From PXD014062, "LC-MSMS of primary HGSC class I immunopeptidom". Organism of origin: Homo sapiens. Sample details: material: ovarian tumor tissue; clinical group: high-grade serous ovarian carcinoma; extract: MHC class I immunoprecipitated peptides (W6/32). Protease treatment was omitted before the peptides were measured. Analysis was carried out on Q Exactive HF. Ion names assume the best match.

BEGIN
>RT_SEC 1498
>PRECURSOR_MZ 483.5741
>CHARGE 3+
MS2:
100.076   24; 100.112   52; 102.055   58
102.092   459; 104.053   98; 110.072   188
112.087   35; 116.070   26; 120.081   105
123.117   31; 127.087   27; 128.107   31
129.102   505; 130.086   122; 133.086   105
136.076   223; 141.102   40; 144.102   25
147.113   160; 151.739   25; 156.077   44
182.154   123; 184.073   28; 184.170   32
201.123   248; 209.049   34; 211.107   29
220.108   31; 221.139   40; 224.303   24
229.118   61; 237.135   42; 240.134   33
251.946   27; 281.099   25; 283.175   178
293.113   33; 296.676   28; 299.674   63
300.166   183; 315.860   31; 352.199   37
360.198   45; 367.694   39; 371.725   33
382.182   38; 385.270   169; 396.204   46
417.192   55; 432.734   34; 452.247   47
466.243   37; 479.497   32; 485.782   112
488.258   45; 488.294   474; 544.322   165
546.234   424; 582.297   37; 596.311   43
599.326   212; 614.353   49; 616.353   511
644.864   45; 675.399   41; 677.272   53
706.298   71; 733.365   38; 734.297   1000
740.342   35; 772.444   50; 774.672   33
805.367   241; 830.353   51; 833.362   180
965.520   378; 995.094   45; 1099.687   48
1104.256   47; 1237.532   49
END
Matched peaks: 102.055 E immonium, 104.053 M immonium, 112.087 R-NH3 immonium, 129.102 y1-H2O, 130.086 y1-NH3, 147.113 y1, 201.123 y2-NH3, 300.166 y6-NH3^2, 417.192 b3, 452.247 y9^2, 488.294 y5, 546.234 b4, 599.326 y6-NH3, 616.353 y6, 677.272 b5, 706.298 a6, 734.297 b6, 772.444 y8, 805.367 a7, 833.362 b7
Match: RMEEMGVQGGRAK (confident, 99%)
Modified residues: none | Calculated mass: 1447.7024 Da | Precursor mass error: -1.3 ppm | Bonds covered: 7 of 12 | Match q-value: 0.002 | Organism: Homo sapiens | Precursor neutral mass: 1447.700 Da | Residues whose order the peaks leave open: R1-E3, G9-A12